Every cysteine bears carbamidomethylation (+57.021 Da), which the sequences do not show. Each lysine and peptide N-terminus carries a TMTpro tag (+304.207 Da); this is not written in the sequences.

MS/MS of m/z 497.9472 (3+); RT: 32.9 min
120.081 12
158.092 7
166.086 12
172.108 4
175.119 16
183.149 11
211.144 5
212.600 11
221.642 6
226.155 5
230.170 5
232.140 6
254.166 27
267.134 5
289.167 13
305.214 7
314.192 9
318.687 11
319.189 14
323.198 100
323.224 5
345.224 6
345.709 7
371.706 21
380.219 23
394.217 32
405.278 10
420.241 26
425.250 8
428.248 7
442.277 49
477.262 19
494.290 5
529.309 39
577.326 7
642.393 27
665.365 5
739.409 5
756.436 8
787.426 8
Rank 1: NGM(ox)LNISPIGR
Reliability: 99%
Other possibilities: none found
Molecular formula: C57[13C]7H111N17[15N]2O19S
Theoretical neutral mass: 1490.8200 Da
Precursor mass error: -0.1 ppm
Intensity explained: 32%
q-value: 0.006
Peak annotations: 175.119 is y_1 | 232.140 is y_2 | 345.224 is y_3 | 442.277 is y_4 | 221.642 is y_4²⁺ | 529.309 is y_5 | 642.393 is y_6 | 756.436 is y_7 | 158.092 is y_1-NH3 | 425.250 is y_4-NH3 | 739.409 is y_7-NH3 | 428.248 is int LNIS | 305.214 is intact tag

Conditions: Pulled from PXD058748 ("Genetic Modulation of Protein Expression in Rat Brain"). Taxon: Rattus norvegicus. Conditions of this sample: material: whole brain. Proteolysis: trypsin. Instrument: Orbitrap Fusion (fragmentation by HCD).